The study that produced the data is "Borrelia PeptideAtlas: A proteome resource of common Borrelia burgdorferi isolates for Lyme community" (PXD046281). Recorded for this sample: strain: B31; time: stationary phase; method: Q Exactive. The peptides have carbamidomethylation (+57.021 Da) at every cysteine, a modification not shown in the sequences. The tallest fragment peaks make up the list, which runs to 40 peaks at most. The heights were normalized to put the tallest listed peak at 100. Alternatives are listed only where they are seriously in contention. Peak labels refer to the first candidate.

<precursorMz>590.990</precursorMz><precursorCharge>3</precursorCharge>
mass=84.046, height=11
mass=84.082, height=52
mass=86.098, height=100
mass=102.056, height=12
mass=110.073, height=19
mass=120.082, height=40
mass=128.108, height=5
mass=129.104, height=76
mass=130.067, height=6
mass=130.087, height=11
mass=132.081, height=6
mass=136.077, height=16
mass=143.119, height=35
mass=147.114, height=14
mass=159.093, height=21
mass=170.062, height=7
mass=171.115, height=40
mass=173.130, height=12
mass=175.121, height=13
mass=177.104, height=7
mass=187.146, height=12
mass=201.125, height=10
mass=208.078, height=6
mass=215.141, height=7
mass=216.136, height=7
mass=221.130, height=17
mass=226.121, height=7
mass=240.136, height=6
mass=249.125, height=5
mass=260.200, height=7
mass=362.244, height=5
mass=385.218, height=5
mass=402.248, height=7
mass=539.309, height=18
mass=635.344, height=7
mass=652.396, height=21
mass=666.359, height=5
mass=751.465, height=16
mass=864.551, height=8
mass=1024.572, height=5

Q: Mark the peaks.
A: Imm-L/I 86.10; Imm-H 110.07; Imm-F 120.08; a2 143.12; b2 171.12; VT-CO internal 173.13; y1 175.12; VT internal 201.13; TF-CO internal 221.13; TF internal 249.13; y3 402.25; y4 539.31; y5 652.40; y6 751.47; y7 864.55

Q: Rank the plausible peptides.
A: VAVTFDNCLVLHNIR, confident